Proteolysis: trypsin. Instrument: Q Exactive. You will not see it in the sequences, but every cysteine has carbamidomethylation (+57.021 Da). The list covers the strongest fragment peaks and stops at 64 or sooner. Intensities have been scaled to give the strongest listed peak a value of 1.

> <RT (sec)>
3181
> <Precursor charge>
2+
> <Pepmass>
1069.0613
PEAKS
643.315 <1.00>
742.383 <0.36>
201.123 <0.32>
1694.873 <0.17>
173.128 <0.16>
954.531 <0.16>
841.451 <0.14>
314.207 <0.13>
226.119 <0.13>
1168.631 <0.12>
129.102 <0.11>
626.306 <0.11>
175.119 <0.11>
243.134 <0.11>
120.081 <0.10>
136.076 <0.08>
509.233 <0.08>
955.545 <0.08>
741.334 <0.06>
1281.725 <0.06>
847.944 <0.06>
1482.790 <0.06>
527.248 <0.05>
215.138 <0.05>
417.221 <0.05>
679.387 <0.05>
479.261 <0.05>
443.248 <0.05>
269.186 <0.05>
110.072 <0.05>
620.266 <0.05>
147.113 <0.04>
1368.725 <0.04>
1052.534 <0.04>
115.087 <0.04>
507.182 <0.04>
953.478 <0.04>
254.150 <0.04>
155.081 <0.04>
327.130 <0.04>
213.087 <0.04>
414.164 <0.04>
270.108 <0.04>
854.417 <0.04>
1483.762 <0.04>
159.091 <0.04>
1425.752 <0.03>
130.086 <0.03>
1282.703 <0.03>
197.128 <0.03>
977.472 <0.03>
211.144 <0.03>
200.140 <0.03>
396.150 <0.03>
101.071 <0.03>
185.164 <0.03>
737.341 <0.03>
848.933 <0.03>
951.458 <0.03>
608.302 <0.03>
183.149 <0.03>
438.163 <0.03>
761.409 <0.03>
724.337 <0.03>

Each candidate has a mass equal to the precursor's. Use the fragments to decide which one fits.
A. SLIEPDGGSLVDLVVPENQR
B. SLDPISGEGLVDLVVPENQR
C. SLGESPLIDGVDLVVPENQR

Final answer: A, SLIEPDGGSLVDLVVPENQR. Matched b and y ions: 15 for A, 9 for B and 8 for C.

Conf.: almost certain, 99%
Ion assignments:
- 101.071: Q immonium
- 173.128: a(2)
- 175.119: y(1)
- 197.128: internal VP
- 201.123: b(2)
- 213.087: internal PD
- 215.138: internal IE-CO
- 243.134: internal IE
- 270.108: internal PDG
- 314.207: b(3)
- 327.130: internal PDGG
- 414.164: internal PDGGS
- 417.221: y(3)
- 443.248: b(4)
- 527.248: internal PDGGSL
- 643.315: y(5)
- 742.383: y(6)
- 841.451: y(7)
- 847.944: y(16)^2
- 954.531: y(8)
- 1052.534: y(9)-NH3
- 1168.631: y(10)
- 1281.725: y(11)
- 1425.752: y(13)
- 1482.790: y(14)
- 1694.873: y(16)